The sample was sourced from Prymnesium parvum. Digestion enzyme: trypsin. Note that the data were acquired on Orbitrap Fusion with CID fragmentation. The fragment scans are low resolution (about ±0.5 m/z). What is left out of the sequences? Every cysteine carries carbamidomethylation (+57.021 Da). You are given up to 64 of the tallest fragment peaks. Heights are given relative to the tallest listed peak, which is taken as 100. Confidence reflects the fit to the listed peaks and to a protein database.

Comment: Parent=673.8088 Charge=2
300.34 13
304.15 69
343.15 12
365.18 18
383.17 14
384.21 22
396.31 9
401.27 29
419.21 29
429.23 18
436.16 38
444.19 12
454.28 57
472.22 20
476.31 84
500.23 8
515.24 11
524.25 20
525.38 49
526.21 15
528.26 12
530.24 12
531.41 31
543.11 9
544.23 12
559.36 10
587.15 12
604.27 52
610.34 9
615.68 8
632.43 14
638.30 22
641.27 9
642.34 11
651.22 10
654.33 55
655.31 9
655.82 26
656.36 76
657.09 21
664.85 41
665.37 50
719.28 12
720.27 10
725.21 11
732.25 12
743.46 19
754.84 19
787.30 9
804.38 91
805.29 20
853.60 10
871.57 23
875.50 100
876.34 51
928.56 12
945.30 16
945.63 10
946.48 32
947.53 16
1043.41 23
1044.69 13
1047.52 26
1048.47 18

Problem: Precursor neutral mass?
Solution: By the relation M = (m/z − 1.00728) × 2, M is 1345.603 Da.

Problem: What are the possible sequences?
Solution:
1. EGLTAAEAQGDER (99%)

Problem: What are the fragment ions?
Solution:
| m/z | ion |
|---|---|
| 304.15 | y2 |
| 419.21 | y3 |
| 476.31 | y4 |
| 604.27 | y5 |
| 804.38 | y7 |
| 875.50 | y8 |
| 946.48 | y9 |
| 1047.52 | y10 |
| 524.25 | y10^2 |
| 300.34 | b3 |
| 401.27 | b4 |
| 472.22 | b5 |
| 743.46 | b8 |
| 871.57 | b9 |
| 928.56 | b10 |
| 383.17 | b4-H2O |
| 454.28 | b5-H2O |
| 654.33 | b7-H2O |
| 664.85 | precursor-H2O^2 |
| 655.31 | b7-H2O M+1 |
| 805.29 | y7 M+1 |
| 876.34 | y8 M+1 |
| 947.53 | y9 M+1 |
| 1048.47 | y10 M+1 |